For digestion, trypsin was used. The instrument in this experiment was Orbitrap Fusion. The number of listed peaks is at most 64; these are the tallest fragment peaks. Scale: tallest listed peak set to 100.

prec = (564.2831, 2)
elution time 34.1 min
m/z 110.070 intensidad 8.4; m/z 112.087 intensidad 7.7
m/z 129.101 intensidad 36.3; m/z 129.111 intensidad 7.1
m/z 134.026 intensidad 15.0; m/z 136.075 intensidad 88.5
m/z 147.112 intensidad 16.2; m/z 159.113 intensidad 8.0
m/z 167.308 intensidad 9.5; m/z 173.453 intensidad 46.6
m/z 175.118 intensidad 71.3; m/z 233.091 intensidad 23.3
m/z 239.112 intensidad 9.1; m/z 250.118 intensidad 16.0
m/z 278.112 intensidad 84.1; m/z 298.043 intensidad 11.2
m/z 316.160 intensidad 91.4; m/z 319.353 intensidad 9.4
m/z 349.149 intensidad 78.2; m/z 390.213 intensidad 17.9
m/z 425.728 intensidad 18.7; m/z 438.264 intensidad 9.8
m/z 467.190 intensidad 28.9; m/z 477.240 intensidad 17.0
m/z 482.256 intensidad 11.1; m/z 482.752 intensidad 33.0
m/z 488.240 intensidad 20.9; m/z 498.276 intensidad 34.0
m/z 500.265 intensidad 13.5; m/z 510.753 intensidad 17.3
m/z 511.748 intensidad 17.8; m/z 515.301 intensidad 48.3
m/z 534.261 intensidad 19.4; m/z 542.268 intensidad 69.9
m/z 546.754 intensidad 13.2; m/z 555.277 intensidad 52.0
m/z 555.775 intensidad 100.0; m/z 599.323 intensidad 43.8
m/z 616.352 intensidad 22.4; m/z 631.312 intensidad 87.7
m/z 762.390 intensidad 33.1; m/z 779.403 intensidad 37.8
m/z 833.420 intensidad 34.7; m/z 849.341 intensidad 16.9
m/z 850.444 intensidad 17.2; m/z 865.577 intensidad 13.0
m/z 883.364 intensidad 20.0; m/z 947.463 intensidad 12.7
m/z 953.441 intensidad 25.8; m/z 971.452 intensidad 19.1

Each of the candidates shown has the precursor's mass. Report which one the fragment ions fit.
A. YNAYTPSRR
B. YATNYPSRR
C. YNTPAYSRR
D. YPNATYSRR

A. Matched b and y ions per candidate: 11 for A, 4 for B, 6 for C and 3 for D.

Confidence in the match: high
Ions assigned: 555.775 precursor-17^2, 136.075 immonium Y, 278.112 b2, 349.149 b3, 175.118 y1, 555.277 precursor-18^2, 515.301 y4, 599.323 y5-17, 779.403 y6, 833.420 y7-17, 498.276 y4-17, 762.390 y6-17, 482.752 y8^2, 953.441 b8, 616.352 y5, 425.728 y7^2, 390.213 y6^2, 850.444 y7, 250.118 a2, 947.463 y8-17, 112.087 immonium R-17